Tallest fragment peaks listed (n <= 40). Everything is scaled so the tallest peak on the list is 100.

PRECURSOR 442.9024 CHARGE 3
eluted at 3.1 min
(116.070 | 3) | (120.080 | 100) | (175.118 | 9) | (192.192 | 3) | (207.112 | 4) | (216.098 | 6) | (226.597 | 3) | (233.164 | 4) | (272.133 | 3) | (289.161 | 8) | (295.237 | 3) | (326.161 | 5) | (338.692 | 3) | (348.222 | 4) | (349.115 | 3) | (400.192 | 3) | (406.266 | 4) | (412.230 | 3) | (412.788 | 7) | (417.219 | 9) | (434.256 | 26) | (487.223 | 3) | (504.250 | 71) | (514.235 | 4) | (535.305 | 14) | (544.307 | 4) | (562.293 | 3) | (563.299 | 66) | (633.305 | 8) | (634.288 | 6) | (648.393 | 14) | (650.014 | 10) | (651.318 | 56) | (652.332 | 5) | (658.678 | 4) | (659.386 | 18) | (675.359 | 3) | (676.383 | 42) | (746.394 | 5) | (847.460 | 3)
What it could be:
  (+304.21)-EEIFSQNR, 99%
Mods: a TMTpro tag on the N-terminus
Formula: C51[13C]7H92N14[15N]2O19
Monoisotopic mass: 1325.6900 Da
Error: -3.5 ppm
Intensity explained: 83%
Cleavages seen: 7 of 7
Source protein: Myosin-14 (MYH14, Q7Z406)
Organism: Homo sapiens
Observed mass: 1325.685 Da
Interpreted peaks:
120.080	imm. F
175.118	y1
216.098	int(SQ)
272.133	y2-NH3
289.161	y2
326.161	y5^2+
400.192	y3-NH3
406.266	a1
417.219	y3
434.256	b1
487.223	y4-NH3
504.250	y4
535.305	a2
563.299	b2
633.305	y5-H2O
634.288	y5-NH3
648.393	a3
651.318	y5
676.383	b3
746.394	y6-H2O

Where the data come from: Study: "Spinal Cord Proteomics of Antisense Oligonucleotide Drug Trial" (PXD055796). Taxonomy: Homo sapiens. Sample details: run type: fraction series; material: spinal cord tissue; extract: high-pH reversed-phase peptide fraction; fraction: 57. Protease: trypsin. Acquired on Orbitrap Astral with HCD.